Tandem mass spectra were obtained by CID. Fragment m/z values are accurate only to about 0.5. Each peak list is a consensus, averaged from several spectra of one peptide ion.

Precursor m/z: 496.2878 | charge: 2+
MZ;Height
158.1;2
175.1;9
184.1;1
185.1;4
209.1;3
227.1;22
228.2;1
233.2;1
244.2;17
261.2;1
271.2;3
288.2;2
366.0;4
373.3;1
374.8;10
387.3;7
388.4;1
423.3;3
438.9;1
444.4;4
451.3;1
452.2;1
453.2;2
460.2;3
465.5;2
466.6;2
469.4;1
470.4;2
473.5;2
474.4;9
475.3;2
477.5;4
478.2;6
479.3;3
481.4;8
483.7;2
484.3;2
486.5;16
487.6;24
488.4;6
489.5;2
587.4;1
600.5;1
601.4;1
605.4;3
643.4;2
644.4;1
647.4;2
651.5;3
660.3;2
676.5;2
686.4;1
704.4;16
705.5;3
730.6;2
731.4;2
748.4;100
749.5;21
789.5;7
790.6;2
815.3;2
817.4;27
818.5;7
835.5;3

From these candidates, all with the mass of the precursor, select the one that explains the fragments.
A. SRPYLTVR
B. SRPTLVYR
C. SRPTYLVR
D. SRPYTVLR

SRPYTVLR, option D. Matched ions (b and y): 8 for A, 7 for B, 9 for C and 12 for D.

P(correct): 99%
Fragment assignments: 175.1: y1+ | 227.1: b2-NH3+ | 244.2: b2+ | 271.2: y2-NH3+ | 374.8: y6++ | 387.3: y3+ | 388.4: y3+ iso1 | 487.6: p-H2O++ | 605.4: b5+ | 651.5: y5+ | 676.5: a6+ | 704.4: b6+ | 705.5: b6+ iso1 | 731.4: y6-NH3+ | 748.4: y6+ | 749.5: y6+ iso1 | 789.5: a7+ | 817.4: b7+ | 818.5: b7+ iso1